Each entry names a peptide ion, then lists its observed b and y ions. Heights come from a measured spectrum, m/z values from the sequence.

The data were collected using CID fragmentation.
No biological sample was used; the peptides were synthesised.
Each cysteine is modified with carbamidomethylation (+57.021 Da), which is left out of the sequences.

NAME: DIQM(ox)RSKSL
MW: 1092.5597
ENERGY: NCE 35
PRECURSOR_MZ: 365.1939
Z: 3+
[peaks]
132.102 ... 1% y1
174.118 ... 1% y3 2+
217.634 ... 1% y4 2+
219.134 ... 3% y2
229.118 ... 37% b2
330.660 ... 2% b5 2+
357.177 ... 1% b3
374.176 ... 1% b6 2+
433.232 ... 100% y7 2+
438.224 ... 2% b7 2+
481.740 ... 4% b8 2+
489.774 ... 4% y8 2+
504.212 ... 1% b4
590.362 ... 1% y5
660.313 ... 1% b5
737.397 ... 1% y6
747.345 ... 1% b6
875.440 ... 1% b7

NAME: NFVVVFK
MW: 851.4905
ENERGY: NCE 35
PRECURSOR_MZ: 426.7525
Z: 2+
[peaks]
147.113 ... 1% y1
262.119 ... 37% b2
294.181 ... 4% y2
296.197 ... 1% y5 2+
361.187 ... 12% b3
369.731 ... 6% y6 2+
393.250 ... 7% y3
460.255 ... 2% b4
492.318 ... 24% y4
559.324 ... 2% b5
591.386 ... 100% y5
706.392 ... 1% b6
738.455 ... 3% y6

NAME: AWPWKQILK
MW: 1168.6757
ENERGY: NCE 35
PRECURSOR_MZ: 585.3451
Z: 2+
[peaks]
251.173 ... 1% y4 2+
258.124 ... 8% b2
260.197 ... 2% y2
315.221 ... 1% y5 2+
335.179 ... 1% b5 2+
355.176 ... 1% b3
373.281 ... 1% y3
399.208 ... 1% b6 2+
408.261 ... 1% y6 2+
455.750 ... 2% b7 2+
456.787 ... 100% y7 2+
501.340 ... 3% y4
512.292 ... 3% b8 2+
541.256 ... 6% b4
549.827 ... 6% y8 2+
629.434 ... 3% y5
669.351 ... 1% b5
815.514 ... 3% y6
910.493 ... 3% b7
912.567 ... 35% y7
1023.577 ... 3% b8
1098.646 ... 1% y8

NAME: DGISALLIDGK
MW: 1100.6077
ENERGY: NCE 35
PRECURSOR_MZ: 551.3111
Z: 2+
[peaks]
173.056 ... 1% b2
204.134 ... 5% y2
273.168 ... 1% y5 2+
286.140 ... 19% b3
319.161 ... 23% y3
365.229 ... 1% y7 2+
373.172 ... 7% b4
432.245 ... 27% y4
444.209 ... 8% b5
465.287 ... 5% y9 2+
545.329 ... 4% y5
557.293 ... 6% b6
658.413 ... 29% y6
670.377 ... 21% b7
729.451 ... 18% y7
783.461 ... 18% b8
816.483 ... 100% y8
898.488 ... 6% b9
929.567 ... 2% y9
955.509 ... 1% b10
986.588 ... 1% y10

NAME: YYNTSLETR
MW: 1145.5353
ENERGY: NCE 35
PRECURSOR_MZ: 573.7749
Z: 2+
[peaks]
175.119 ... 1% y1
276.167 ... 9% y2
303.166 ... 1% y5 2+
327.134 ... 26% b2
405.209 ... 12% y3
410.712 ... 1% y7 2+
441.177 ... 9% b3
492.243 ... 2% y8 2+
518.293 ... 19% y4
542.225 ... 14% b4
605.325 ... 27% y5
629.257 ... 6% b5
706.373 ... 29% y6
742.341 ... 4% b6
820.416 ... 100% y7
871.383 ... 4% b7
972.431 ... 1% b8
983.479 ... 5% y8

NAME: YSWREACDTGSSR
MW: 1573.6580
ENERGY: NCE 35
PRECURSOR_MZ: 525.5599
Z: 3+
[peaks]
175.095 ... 7% y3 2+
175.119 ... 7% y1
203.606 ... 1% y4 2+
251.103 ... 12% b2
254.130 ... 1% y5 2+
262.151 ... 3% y2
297.145 ... 2% b4 2+
349.183 ... 6% y3
361.666 ... 4% b5 2+
391.659 ... 6% y7 2+
397.185 ... 25% b6 2+
406.204 ... 40% y4
427.177 ... 6% y8 2+
437.182 ... 4% b3
477.200 ... 18% b7 2+
507.252 ... 100% y5
534.714 ... 6% b8 2+
569.749 ... 11% y10 2+
585.238 ... 21% b9 2+
593.283 ... 8% b4
613.748 ... 4% b10 2+
622.279 ... 21% y6
657.264 ... 10% b11 2+
662.789 ... 50% y11 2+
700.780 ... 6% b12 2+
706.305 ... 29% y12 2+
722.326 ... 7% b5
782.310 ... 11% y7
793.363 ... 16% b6
853.347 ... 2% y8
953.393 ... 4% b7
982.389 ... 1% y9
1068.420 ... 1% b8